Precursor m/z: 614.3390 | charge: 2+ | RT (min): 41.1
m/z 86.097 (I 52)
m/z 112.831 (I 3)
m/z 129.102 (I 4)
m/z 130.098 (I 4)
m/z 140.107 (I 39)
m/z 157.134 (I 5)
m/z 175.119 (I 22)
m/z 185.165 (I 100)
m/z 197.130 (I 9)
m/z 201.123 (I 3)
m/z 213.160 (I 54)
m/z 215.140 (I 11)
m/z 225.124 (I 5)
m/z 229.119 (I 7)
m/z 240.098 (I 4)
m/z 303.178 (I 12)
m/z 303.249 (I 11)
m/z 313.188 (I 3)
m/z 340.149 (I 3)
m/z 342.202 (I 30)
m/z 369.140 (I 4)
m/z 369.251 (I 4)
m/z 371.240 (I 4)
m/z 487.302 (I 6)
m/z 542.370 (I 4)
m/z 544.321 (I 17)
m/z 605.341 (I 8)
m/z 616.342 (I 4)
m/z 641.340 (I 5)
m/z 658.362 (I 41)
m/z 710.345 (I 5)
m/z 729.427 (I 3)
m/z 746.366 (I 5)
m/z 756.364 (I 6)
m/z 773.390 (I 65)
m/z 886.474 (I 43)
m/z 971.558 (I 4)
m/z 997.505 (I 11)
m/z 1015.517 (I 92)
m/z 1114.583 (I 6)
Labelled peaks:
m/z 175.119: y1 +R
m/z 303.178: y2 +Q
m/z 487.302: y3 +K[+56.0262]
m/z 544.321: y4 +G
m/z 658.362: y5 +N
m/z 773.390: y6 +D
m/z 886.474: y7 +I
m/z 1015.517: y8 +E
m/z 1114.583: y9 +V
m/z 213.160: b2 +LV
m/z 342.202: b3 +E
m/z 641.340: y5-NH3
m/z 756.364: y6-NH3
m/z 997.505: y8-H2O
m/z 185.165: a2
m/z 201.123: int(VE-CO)
m/z 229.119: int(VE)
m/z 313.188: int(K[+56.0262]Q)
m/z 86.097: immonium L/I
Peptide matches: {"LVEIDNGK[+56.0262]QR": "90%"}
PTMs: propionylation on K8
Formula: C52H90N16O18
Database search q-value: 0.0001
Taxon: Homo sapiens
Stretches of unproven order: none

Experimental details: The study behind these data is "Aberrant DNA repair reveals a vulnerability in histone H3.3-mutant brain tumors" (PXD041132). The analysed material came from Homo sapiens. Recorded for this sample: strain: U2OS; material: cells (histone gel bands from total extract). Proteins were subjected to digestion with trypsin. Fragmentation was carried out by HCD, with Q Exactive HF as the instrument.